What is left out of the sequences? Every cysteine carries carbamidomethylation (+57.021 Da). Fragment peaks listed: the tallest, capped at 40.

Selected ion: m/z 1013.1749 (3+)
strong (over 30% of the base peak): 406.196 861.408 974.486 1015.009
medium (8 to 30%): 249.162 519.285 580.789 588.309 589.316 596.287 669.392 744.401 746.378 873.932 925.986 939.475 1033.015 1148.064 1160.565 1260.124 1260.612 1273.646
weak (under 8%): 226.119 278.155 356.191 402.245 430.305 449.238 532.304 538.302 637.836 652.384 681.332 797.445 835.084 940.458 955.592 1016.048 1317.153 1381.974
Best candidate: no confident match
Neutral mass: 3036.503 Da

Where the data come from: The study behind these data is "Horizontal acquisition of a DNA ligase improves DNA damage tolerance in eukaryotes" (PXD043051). The sample is from Adineta vaga. The sample: material: whole animal soluble protein extract. Digestion protease: trypsin. The instrument in this experiment was timsTOF Pro.